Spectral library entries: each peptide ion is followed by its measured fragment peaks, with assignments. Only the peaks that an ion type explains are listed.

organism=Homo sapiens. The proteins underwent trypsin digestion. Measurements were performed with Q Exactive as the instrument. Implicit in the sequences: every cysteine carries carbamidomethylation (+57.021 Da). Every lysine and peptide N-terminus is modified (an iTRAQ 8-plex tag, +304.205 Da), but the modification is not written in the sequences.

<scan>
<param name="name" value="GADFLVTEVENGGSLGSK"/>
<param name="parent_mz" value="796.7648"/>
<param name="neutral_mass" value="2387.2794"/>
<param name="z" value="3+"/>
<mz_values>102.055 305.209 362.232 451.315 538.348 548.295 595.369 695.363 708.456 808.449 907.518 990.558 1137.604</mz_values>
<intensity_values>28.71 33.03 11.59 100.00 22.63 50.13 66.43 80.39 19.21 86.81 43.46 14.41 13.61</intensity_values>
<label>"immonium E" "tag ion" "b1" "y1" "y2" "b3" "y3" "b4" "y4" "b5" "b6" "b7-H2O" "b8"</label>
</scan>
P(correct): 0.99

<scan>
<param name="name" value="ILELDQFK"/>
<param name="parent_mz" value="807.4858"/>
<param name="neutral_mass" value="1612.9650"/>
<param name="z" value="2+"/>
<mz_values>101.071 305.209 357.177 390.299 418.294 451.316 503.383 531.377 598.386 632.423 660.421 708.432 709.415 726.447 773.502 841.464 888.530 954.557 1016.592 1083.592 1163.654 1196.678</mz_values>
<intensity_values>4.74 30.50 2.76 17.17 100.00 37.39 6.21 28.27 13.30 2.73 35.49 4.81 11.42 9.03 9.60 5.95 18.62 4.39 9.61 5.55 4.47 11.68</intensity_values>
<label>"immonium Q" "tag ion" "int(LDQ)" "a1" "b1" "y1" "a2" "b2" "y2" "a3" "b3" "y3-H2O" "y3-NH3" "y3" "b4" "y4" "b5" "y5" "b6" "y6" "b7" "y7"</label>
</scan>
P(correct): 0.99

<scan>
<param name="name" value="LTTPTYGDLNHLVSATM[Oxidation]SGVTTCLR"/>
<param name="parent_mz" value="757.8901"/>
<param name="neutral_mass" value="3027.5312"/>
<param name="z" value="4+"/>
<mz_values>110.072 129.102 133.043 136.076 157.097 175.119 199.108 390.297 418.293 448.235 501.330 519.343 549.281 602.378 620.387 650.329 749.395 800.481 806.420 815.939 818.492 865.474 893.448 899.984 935.499 1153.594 1380.722</mz_values>
<intensity_values>70.31 9.85 14.99 47.12 10.27 32.59 11.11 9.38 61.13 13.84 18.84 14.70 34.99 17.22 28.22 100.00 28.93 8.92 27.10 21.08 11.73 18.66 36.21 11.13 8.85 10.74 16.02</intensity_values>
<label>"immonium H" "int(GV-CO)" "immonium C(cam)" "immonium Y" "int(GV)" "y1" "int(TP)" "a1" "b1" "y3" "b2-H2O" "b2" "y4" "b3-H2O" "b3" "y5" "y6" "b5-H2O" "y7" "b12(2+)" "b5" "b13(2+)" "y8" "b14-H2O(2+)" "b15-H2O(2+)" "b8" "b10"</label>
</scan>
P(correct): 0.99

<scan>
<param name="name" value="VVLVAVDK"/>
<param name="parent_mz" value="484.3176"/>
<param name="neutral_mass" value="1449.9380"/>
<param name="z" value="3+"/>
<mz_values>143.118 171.113 185.165 213.159 305.209 376.283 404.277 451.315 475.356 503.346 566.341 588.437 616.430 665.410 715.499 736.449 786.537</mz_values>
<intensity_values>18.79 10.38 5.49 4.41 24.69 9.31 71.92 82.67 6.43 100.00 40.23 9.36 89.99 17.09 20.40 11.87 9.85</intensity_values>
<label>"int(VA-CO)" "int(VA)" "int(VL-CO)" "int(VL)" "tag ion" "a1" "b1" "y1" "a2" "b2" "y2" "a3" "b3" "y3" "b4" "y4" "b5"</label>
</scan>
P(correct): 0.99

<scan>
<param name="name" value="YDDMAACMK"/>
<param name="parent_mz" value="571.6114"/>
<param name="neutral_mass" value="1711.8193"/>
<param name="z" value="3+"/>
<mz_values>104.053 133.043 136.076 305.209 451.315 468.274 582.358 583.291 698.327 829.367 900.401</mz_values>
<intensity_values>33.41 25.73 27.03 29.12 100.00 14.53 24.44 15.70 92.17 32.66 20.10</intensity_values>
<label>"immonium M" "immonium C(cam)" "immonium Y" "tag ion" "y1" "b1" "y2" "b2" "b3" "b4" "b5"</label>
</scan>
P(correct): 0.99